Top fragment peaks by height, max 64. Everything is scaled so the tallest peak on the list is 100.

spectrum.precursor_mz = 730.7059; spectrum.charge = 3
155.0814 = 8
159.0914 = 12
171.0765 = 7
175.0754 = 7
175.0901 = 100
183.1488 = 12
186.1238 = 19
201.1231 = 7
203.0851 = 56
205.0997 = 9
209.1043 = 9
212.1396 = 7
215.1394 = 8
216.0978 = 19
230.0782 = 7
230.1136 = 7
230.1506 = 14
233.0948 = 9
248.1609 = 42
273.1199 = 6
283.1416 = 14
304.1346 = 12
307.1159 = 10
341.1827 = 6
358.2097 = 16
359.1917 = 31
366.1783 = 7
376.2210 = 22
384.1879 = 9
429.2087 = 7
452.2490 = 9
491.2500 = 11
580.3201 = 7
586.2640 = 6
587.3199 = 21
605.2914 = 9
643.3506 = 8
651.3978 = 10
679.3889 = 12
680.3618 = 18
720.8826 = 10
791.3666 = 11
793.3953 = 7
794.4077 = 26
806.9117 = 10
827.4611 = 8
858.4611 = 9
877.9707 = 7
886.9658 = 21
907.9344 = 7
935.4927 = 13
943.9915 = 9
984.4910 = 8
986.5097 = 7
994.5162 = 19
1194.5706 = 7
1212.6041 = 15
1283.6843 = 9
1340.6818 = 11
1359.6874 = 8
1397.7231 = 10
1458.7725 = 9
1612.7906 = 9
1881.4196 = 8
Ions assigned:
y2 +TK 248.1609
y3 +Q 376.2210
y4 +D 491.2500
y5 +N 605.2914
y6 +W 791.3666
y11 1359.6874
y11++ 680.3618
y12 +V 1458.7725
y13++ +E 794.4077
y14++ +K 858.4611
y15++ +G 886.9658
y16++ +N 943.9915
y17++ +T 994.5162
b2 +AM 203.0851
b3 +T 304.1346
b16++ 907.9344
y2-H2O 230.1506
y3-H2O 358.2097
y3-NH3 359.1917
y12-H2O++ 720.8826
y15-H2O++ 877.9707
y16-NH3++ 935.4927
b6-NH3 586.2640
b10-NH3 984.4910
a2 175.0901
GK internal 186.1238
MT-CO internal 205.0997
TN internal 216.0978
ND internal 230.0782
QT internal 230.1136
MT internal 233.0948
TNG internal 273.1199
NGKE internal 429.2087
imm. W 159.0914
Proposed sequence: AMTNGKEVGLRLEWNDQTK
Confidence in the match: near certain
Mods: none
Theoretical neutral mass: 2189.0899 Da
Precursor error: +2.7 ppm
Share of listed intensity explained: 68%
Backbone bonds with an ion: 12 of 18
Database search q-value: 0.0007
Source protein: Putative Nitrite oxidoreductase, membrane subunit (NITMOv2_3624, A0A0K2GGE5)
Location: 91-109
Organism: Nitrospira moscoviensis
Neutral mass: 2189.096 Da

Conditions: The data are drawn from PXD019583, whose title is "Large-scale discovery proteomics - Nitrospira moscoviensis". The sample derives from Nitrospira moscoviensis. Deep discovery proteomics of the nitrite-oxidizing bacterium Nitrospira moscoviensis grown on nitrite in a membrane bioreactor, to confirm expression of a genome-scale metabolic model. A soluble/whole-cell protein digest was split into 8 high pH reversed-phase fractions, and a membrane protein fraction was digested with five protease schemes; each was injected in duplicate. Conditions of this sample: strain: M-1; genome: NZ_CP011801.1; material: cells; medium: NOB mineral salts medium with nitrite; setting: membrane bioreactor, steady state; extract: membrane protein fraction (DDM solubilised). Cleavage enzyme: trypsin. Note that the instrument was Q Exactive.